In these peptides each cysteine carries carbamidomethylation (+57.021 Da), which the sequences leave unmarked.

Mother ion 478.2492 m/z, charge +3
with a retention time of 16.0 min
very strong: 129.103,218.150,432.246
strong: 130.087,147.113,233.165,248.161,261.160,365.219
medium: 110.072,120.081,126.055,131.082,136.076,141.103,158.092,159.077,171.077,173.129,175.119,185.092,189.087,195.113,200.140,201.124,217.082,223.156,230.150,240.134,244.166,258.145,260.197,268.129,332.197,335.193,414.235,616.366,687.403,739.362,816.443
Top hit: TGNSEKEAALPSTK
Conf.: 0.99
Other possibilities: nothing close
Modified residues: none
Explained intensity: 45%
Backbone bonds with an ion: 8 of 13
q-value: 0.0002
Taxon: Mus musculus
Observed mass: 1431.726 Da
Interpreted peaks: 129.103 = y1-H2O+, 130.087 = y1-NH3+, 131.082 = a2+, 147.113 = y1+, 159.077 = b2+, 230.150 = y2-H2O+, 248.161 = y2+, 335.193 = y3+, 414.235 = y4-H2O+, 432.246 = y4+, 616.366 = y6+, 687.403 = y7+, 816.443 = y8+

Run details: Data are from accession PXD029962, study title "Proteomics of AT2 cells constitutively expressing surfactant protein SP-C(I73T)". Sample source (organism): Mus musculus. Experimental condition: strain: C57BL/6J; material: isolated lung alveolar type 2 cells; genotype: wild type (WT/CreERT). The digestion used trypsin. Instrument used: Q Exactive HF. Fragmentation used: HCD.